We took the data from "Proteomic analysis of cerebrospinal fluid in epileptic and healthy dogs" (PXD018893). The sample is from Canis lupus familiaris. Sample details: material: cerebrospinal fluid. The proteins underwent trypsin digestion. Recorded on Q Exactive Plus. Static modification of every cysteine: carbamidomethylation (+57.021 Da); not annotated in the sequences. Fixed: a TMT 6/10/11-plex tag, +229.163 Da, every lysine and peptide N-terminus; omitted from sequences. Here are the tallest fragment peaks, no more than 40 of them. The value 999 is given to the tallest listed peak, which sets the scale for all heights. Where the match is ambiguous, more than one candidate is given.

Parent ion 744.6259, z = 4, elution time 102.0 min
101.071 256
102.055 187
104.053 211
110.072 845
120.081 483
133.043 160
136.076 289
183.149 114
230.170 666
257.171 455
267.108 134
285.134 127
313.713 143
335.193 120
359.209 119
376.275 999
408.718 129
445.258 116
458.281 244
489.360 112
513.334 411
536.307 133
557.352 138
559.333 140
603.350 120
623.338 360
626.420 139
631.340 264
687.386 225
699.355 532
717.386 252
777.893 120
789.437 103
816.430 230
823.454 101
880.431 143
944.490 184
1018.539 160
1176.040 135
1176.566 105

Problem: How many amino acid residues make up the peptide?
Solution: 21 residues long.

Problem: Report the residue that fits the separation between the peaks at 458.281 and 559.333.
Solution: A gap of 101.052 fits threonine (T), residue mass 101.048.

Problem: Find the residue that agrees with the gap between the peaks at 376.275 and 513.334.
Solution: Spacing 137.059 -> histidine (H), residue mass 137.059.

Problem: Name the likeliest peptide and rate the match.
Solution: EVTQEQMTVFHEALACMDLHK, probability 0.99

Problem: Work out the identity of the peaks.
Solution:
imm(Q) 101.071
imm(E) 102.055
imm(M) 104.053
imm(H) 110.072
imm(F) 120.081
imm(C(cam)) 133.043
tag ion 230.170
y2²⁺ 257.171
internal HE 267.108
internal FH 285.134
y3²⁺ 313.713
b1 359.209
y1 376.275
b2 458.281
y2 513.334
b3 559.333
y3 626.420
b4 687.386
b5 816.430
b13²⁺ 880.431
b6 944.490
b8 1176.566

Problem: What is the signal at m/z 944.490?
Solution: You are looking at b6 at m/z 944.490, which corresponds to the first 6 residues (EVTQEQ), charge 1+.

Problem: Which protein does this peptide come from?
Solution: Lipocalin/cytosolic fatty-acid binding domain-containing protein (A0A8C0NNL4), residues 264 to 284 (not unique: other genes encoding it, 1).